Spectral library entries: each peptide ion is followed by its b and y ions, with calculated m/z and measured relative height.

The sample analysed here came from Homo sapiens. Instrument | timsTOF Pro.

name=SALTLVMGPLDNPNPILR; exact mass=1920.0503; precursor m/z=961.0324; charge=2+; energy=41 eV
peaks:
1) 373.208:8124 [b4]
2) 486.292:6430 [b5]
3) 498.340:5981 [y4]
4) 585.361:9730 [b6]
5) 612.383:5981 [y5]
6) 709.436:5180 [y6]
7) 716.401:3840 [b7]
8) 773.423:9999 [b8]
9) 823.478:4375 [y7]
10) 870.475:4821 [b9]
11) 938.505:5180 [y8]
12) 1148.642:8212 [y10]
13) 1205.664:4643 [y11]
14) 1336.704:3659 [y12]
15) 1435.773:3393 [y13]

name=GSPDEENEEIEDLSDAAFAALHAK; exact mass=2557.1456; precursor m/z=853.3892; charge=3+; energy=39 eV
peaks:
1) 486.183:7763 [b5]
2) 539.330:6923 [y5]
3) 610.367:4126 [y6]
4) 615.226:3217 [b6]
5) 729.269:3845 [b7]
6) 729.865:9999 [y14++]
7) 757.436:2098 [y7]
8) 828.473:3845 [y8]
9) 899.510:1958 [y9]
10) 972.471:2378 [y18++]
11) 987.354:2866 [b9]
12) 1014.537:6015 [y10]
13) 1036.992:4965 [y19++]
14) 1100.438:2656 [b10]
15) 1101.513:3286 [y20++]
16) 1101.569:6782 [y11]
17) 1206.527:4406 [b23++]
18) 1229.480:3635 [b11]
19) 1329.680:699 [y13]
20) 1344.507:2517 [b12]

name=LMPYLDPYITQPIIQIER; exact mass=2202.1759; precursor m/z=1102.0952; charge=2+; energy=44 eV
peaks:
1) 342.185:9511 [b3]
2) 505.248:7157 [b4]
3) 545.304:882 [y4]
4) 618.332:882 [b5]
5) 733.359:9999 [b6]
6) 771.472:7939 [y6]
7) 868.525:4606 [y7]
8) 993.475:7353 [b8]
9) 996.584:2353 [y8]
10) 1097.631:1960 [y9]
11) 1207.607:4314 [b10]
12) 1210.715:980 [y10]
13) 1470.832:3628 [y12]

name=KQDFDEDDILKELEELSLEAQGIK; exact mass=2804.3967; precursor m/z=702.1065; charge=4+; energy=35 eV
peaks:
1) 372.188:4511 [b3]
2) 423.240:7660 [y8++]
3) 439.680:6904 [b7++]
4) 445.277:4619 [y4]
5) 516.314:6249 [y5]
6) 519.256:5107 [b4]
7) 645.357:6845 [y6]
8) 738.846:3098 [b12++]
9) 758.441:9999 [y7]
10) 763.326:2445 [b6]
11) 793.935:4401 [y14++]
12) 845.473:5654 [y8]
13) 850.477:5380 [y15++]
14) 859.910:4021 [b14++]
15) 878.353:3098 [b7]
16) 924.431:3586 [b15++]
17) 993.380:5869 [b8]
18) 1081.031:4836 [b18++]
19) 1106.464:1957 [b9]
20) 1219.548:2391 [b10]

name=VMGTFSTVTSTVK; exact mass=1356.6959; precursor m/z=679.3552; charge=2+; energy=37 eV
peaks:
1) 288.138:8861 [b3]
2) 434.261:9433 [y4]
3) 535.309:9433 [y5]
4) 634.377:9999 [y6]
5) 735.425:9545 [y7]
6) 822.457:6362 [y8]
7) 969.525:5341 [y9]
8) 1127.594:7045 [y11]
9) 1258.635:2159 [y12]

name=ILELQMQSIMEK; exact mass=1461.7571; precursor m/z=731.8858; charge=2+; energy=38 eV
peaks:
1) 227.175:6747 [b2]
2) 276.155:1350 [y2]
3) 356.218:2514 [b3]
4) 407.196:5092 [y3]
5) 469.302:4416 [b4]
6) 520.280:4355 [y4]
7) 597.361:5151 [b5]
8) 607.312:9999 [y5]
9) 728.401:1104 [b6]
10) 735.371:3252 [y6]
11) 856.460:1533 [b7]
12) 866.411:1533 [y7]
13) 994.470:6132 [y8]
14) 1107.554:2883 [y9]
15) 1236.596:2514 [y10]
16) 1349.680:1350 [y11]

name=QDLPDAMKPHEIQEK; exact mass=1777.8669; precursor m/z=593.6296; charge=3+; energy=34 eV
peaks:
1) 244.093:7836 [b2]
2) 276.155:5522 [y2]
3) 357.177:9106 [b3]
4) 392.203:9999 [y6++]
5) 517.298:9252 [y4]
6) 646.341:3508 [y5]
7) 663.330:6567 [y11++]
8) 711.856:9477 [y12++]
9) 768.398:6567 [y13++]
10) 783.400:2387 [y6]
11) 816.888:6938 [b14++]
12) 880.452:6342 [y7]
13) 1008.547:3359 [y8]
14) 1139.588:5224 [y9]
15) 1210.625:1343 [y10]

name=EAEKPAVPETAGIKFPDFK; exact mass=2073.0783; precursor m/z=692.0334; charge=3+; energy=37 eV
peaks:
1) 458.225:5888 [b4]
2) 506.261:6074 [y4]
3) 555.277:8691 [b5]
4) 562.311:8315 [y10++]
5) 626.832:9999 [y11++]
6) 653.329:8969 [y5]
7) 675.359:9906 [y12++]
8) 724.893:8315 [y13++]
9) 725.383:5605 [b7]
10) 781.424:9623 [y6]
11) 784.920:6821 [b15++]
12) 808.938:4206 [y15++]
13) 890.959:7011 [b17++]
14) 937.507:8598 [y17++]
15) 951.478:5795 [b9]
16) 951.530:4672 [y8]
17) 1022.567:3552 [y9]
18) 1123.615:6074 [y10]
19) 1349.710:8036 [y12]

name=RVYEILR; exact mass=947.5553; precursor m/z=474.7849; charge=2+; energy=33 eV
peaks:
1) 401.287:6440 [y3]
2) 419.240:5424 [b3]
3) 530.330:5170 [y4]
4) 548.283:9574 [b4]
5) 661.367:8305 [b5]
6) 693.393:9999 [y5]
7) 774.451:4492 [b6]
8) 792.461:7372 [y6]